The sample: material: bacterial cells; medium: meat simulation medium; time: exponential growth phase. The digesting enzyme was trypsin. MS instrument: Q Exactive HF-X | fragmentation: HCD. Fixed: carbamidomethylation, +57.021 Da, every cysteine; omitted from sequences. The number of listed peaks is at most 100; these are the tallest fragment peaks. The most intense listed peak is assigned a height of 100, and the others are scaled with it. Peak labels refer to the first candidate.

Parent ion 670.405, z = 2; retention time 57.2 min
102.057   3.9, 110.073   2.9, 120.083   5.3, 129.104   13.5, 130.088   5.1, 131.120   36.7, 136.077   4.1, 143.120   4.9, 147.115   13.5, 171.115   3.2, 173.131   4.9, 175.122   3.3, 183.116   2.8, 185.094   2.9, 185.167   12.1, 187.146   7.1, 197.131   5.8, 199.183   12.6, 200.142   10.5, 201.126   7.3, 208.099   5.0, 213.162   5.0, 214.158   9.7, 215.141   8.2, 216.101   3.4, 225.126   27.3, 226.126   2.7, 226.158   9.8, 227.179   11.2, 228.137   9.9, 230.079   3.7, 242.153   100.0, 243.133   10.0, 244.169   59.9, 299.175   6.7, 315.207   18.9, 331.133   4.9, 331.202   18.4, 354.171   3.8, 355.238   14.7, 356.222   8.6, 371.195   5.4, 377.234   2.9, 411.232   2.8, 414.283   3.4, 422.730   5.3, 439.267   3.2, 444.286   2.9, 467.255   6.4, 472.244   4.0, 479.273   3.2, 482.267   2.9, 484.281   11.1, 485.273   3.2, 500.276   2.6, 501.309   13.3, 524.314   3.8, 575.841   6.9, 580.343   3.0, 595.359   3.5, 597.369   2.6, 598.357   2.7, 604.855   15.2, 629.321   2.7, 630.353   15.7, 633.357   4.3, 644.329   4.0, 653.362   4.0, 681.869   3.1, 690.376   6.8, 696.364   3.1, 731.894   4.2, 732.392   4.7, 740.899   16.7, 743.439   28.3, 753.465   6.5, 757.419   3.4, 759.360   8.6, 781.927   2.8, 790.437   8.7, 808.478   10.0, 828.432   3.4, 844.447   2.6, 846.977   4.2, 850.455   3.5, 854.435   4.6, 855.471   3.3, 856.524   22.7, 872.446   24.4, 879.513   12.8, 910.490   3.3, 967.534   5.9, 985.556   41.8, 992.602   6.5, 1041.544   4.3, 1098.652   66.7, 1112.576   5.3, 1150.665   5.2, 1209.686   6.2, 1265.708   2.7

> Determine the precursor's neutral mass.
Evaluating 2 × (m/z − 1.00728) gives 1338.795 Da.

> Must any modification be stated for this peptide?
Modifications to report: none.

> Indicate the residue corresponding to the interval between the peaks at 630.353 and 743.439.
The step is 113.086; leucine or isoleucine (L/I) has residue mass 113.084 and matches it.

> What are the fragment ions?
y1 +K 147.12 | y2 +P 244.17 | y3 +A 315.21 | y5 +SV 501.31 | y6 +E 630.35 | y7 +L 743.44 | y8 +I 856.52 | y10 +LE 1098.65 | b2 +IQ 242.15 | b3 +L 355.24 | b4 +E 484.28 | b5 +I 597.37 | y1-18 129.10 | y1-17 130.09 | y2-18 226.16 | y11-17 1209.69 | y11-18(2+) 604.86 | b2-17 225.13 | b4-17 467.26 | b5-17 580.34 | a2 214.16 | internal VA-28 143.12 | internal VA 171.12 | internal IL-28 199.18 | internal IL 227.18 | internal LEI 356.22 | internal QLE 371.20 | imm E 102.06

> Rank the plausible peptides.
#1 IQLEILESVAPK (99%)

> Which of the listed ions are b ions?
b2, b3, b4 and b5.

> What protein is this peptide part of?
16S rRNA (cytosine(967)-C(5))-methyltransferase (rsmB, A0AAW8R7F2, Carnobacterium divergens), residues 372 to 383; number of other genes with the same peptide: 2.

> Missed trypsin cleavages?
No missed cleavages.

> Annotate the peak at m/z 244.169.
At m/z 244.169: y2, corresponding to the last 2 residues (PK), charge 1+.